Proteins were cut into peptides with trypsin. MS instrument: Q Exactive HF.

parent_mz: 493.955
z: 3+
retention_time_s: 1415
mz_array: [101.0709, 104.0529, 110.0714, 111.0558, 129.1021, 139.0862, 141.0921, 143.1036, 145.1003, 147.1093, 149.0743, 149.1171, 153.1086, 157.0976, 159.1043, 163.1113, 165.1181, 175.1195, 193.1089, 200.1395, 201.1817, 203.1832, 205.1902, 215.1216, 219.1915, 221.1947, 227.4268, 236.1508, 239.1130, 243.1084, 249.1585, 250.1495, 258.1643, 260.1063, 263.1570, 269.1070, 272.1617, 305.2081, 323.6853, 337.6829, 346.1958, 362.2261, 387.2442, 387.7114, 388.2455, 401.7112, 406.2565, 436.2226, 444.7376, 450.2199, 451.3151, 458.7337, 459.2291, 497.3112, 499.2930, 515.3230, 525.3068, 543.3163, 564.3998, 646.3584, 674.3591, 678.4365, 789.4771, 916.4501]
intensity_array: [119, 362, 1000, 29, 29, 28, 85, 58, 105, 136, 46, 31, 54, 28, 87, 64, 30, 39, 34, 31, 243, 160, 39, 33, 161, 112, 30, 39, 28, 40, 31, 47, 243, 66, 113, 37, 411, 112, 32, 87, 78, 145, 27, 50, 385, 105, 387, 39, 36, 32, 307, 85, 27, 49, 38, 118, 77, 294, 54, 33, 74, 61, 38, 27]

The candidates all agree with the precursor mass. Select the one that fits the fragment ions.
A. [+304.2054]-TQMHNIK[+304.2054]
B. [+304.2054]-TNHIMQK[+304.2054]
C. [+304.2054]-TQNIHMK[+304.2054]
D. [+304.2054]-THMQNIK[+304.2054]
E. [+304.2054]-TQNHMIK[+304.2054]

It's D: [+304.2054]-THMQNIK[+304.2054]. The b and y ions that match come to 7 for A, 2 for B, 2 for C, 11 for D and 5 for E.

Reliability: 0.98
Fragment matches: {"imm Q": 101.0709, "imm M": 104.0529, "imm H": 110.0714, "internal QN": 243.1084, "internal MQ": 260.1063, "b2-H2O^2": 263.1570, "internal HM": 269.1070, "b2^2": 272.1617, "b3^2": 337.6829, "b4^2": 401.7112, "b1": 406.2565, "b5-NH3^2": 450.2199, "y1": 451.3151, "b5^2": 458.7337, "a2": 515.3230, "b2-H2O": 525.3068, "b2": 543.3163, "y2": 564.3998, "a3": 646.3584, "b3": 674.3591, "y3": 678.4365, "y4-NH3": 789.4771, "b5": 916.4501}